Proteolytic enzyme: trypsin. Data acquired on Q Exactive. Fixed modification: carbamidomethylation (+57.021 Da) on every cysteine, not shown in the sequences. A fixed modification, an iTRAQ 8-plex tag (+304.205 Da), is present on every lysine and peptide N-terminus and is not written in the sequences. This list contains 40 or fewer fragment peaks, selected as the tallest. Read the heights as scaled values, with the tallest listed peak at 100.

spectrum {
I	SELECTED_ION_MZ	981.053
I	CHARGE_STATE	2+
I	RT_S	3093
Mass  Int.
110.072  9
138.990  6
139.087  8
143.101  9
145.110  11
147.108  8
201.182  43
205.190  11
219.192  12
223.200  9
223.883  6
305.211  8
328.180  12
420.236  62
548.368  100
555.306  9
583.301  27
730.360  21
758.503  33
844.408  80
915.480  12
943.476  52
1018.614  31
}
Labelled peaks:
y2: 548.368
y4: 758.503
y6: 1018.614
b1: 420.236
b2: 583.301
b3: 730.360
b4: 844.408
b5: 943.476
a2: 555.306
a5: 915.480
cleaved tag: 305.211
Proposed peptides: {"DYFNVPYPLPK": "very strong"}
Molecular formula: C81[13C]14H141N19[15N]2O23
Monoisotopic mass: 1960.0920 Da
Share of listed intensity explained: 75%
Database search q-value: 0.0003
Residues the ladder does not order: P6-Y7, P8-L9, P10-K11